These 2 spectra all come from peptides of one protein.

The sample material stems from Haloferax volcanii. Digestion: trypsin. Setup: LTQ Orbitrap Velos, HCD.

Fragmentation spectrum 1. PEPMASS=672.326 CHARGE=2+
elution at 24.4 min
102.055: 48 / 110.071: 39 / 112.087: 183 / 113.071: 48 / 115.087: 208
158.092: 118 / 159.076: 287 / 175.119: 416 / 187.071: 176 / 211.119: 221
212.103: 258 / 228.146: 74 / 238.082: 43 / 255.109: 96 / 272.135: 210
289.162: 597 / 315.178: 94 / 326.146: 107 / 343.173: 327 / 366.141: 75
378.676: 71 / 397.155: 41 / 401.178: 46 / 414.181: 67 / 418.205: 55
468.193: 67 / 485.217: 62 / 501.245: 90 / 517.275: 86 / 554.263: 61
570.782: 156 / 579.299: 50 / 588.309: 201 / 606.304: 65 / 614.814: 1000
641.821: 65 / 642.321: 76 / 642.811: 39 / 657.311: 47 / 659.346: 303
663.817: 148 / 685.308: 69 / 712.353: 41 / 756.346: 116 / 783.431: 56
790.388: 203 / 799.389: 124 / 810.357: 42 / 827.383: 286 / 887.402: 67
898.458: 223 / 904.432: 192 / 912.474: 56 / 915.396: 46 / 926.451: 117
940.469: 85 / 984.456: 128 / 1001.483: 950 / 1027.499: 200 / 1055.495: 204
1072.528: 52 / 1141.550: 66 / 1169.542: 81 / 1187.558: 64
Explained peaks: y1 (175.119); y2 (289.162); y3 (418.205); y4 (517.275); y5 (588.309); y6 (659.346); y7 (790.388); y8 (904.432); y9 (1001.483); y9²⁺ (501.245); y10²⁺ (579.299); y11²⁺ (614.814); b2 (187.071); b3 (343.173); b5 (554.263); b6 (685.308); b7 (756.346); b7²⁺ (378.676); b8 (827.383); b9 (926.451); b10 (1055.495); b11 (1169.542); y1-NH3 (158.092); y2-NH3 (272.135); y3-NH3 (401.178); y6-NH3 (642.321); y8-NH3 (887.402); y9-NH3 (984.456); y10-NH3²⁺ (570.782); y11-NH3²⁺ (606.304); b3-NH3 (326.146); b8-NH3 (810.357); a2 (159.076); a3 (315.178); a6 (657.311); a8 (799.389); a9 (898.458); a10 (1027.499); precursor-NH3²⁺ (663.817); internal-PN (212.103); internal-AR (228.146); internal-PNMA (414.181); internal-PNMAA (485.217); immonium E (102.055); immonium R-NH3 (112.087)
Call: DARPNMAAVENR - 0.99

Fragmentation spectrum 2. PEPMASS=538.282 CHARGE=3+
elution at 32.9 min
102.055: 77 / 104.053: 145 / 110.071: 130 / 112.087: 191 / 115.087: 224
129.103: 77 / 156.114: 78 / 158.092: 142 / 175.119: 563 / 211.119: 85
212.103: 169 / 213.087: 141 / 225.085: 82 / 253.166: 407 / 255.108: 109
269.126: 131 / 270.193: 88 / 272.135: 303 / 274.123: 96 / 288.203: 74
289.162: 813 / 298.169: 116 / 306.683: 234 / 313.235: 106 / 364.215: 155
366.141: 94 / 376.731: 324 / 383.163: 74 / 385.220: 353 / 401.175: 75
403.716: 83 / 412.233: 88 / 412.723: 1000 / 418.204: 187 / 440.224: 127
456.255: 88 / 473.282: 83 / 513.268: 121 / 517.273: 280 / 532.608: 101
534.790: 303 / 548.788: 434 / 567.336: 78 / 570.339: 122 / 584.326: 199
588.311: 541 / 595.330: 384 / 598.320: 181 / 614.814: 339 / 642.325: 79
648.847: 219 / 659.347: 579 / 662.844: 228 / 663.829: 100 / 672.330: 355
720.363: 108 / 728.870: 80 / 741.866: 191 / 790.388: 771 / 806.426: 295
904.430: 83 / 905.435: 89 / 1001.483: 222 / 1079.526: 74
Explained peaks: y1 (175.119); y2 (289.162); y3 (418.204); y4 (517.273); y5 (588.311); y6 (659.347); y7 (790.388); y8 (904.430); y9 (1001.483); y11²⁺ (614.814); y12²⁺ (672.330); b2 (270.193); b3 (385.220); b4 (456.255); b5²⁺ (306.683); b7²⁺ (412.233); b9²⁺ (513.268); b10²⁺ (548.788); b11²⁺ (598.320); b12²⁺ (662.844); y1-NH3 (158.092); y2-NH3 (272.135); y3-NH3 (401.175); y6-NH3 (642.325); y13-NH3²⁺ (741.866); b2-NH3 (253.166); b5-NH3 (595.330); b5-NH3²⁺ (298.169); b7-NH3 (806.426); b7-NH3²⁺ (403.716); precursor-NH3³⁺ (532.608); internal-PN (212.103); internal-MAA (274.123); internal-DARP (440.224); immonium E (102.055); immonium M (104.053); immonium R-NH3 (112.087); y8 iso1 (905.435)
Call: LRDARPNMAAVENR - 0.99

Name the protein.
NUDIX domain-containing protein (JK351_12485, A0A8T5C3S2).

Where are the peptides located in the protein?
LRDARPNMAAVENR (175-188), DARPNMAAVENR (177-188).

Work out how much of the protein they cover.
Coverage by residue: 14 of 413 (3%).